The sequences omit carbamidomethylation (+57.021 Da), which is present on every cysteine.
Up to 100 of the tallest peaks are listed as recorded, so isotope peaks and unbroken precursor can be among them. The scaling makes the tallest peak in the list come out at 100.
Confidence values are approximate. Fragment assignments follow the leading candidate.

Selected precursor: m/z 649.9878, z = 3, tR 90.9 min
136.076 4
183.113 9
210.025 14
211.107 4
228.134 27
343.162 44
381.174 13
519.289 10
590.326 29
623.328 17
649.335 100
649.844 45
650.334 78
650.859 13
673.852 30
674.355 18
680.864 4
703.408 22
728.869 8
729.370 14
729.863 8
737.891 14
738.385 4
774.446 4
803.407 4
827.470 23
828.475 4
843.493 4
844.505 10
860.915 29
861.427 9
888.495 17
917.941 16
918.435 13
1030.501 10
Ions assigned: y4 (519.289), y5 +A (590.326), y6 +L (703.408), y7 +A (774.446), y8 +N (888.495), y12++ (623.328), y13++ +T (673.852), y14++ +Q (737.891), y15++ +M (803.407), y16++ +D (860.915), y17++ +N (917.941), b2 +LN (228.134), b3 +D (343.162), y14-H2O++ (728.869), y14-NH3++ (729.370), b2-NH3 (211.107), y13++ 13C (674.355), y17++ 13C (918.435)
Matches:
1. LNDMQTSAAQNALASERK, probability 0.50
2. LNDMQTSAAQNAIASERK, probability 0.50

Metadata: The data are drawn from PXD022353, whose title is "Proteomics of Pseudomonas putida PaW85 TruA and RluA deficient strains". The sample derives from Pseudomonas putida KT2440. Conditions of this sample: strain: PaW85 (KT2440 isogenic); material: whole cells; genotype: rluA deletion; medium: M9 glucose + casamino acids; time: mid-log phase. Protein cleavage by trypsin. These spectra were measured on LTQ Orbitrap XL.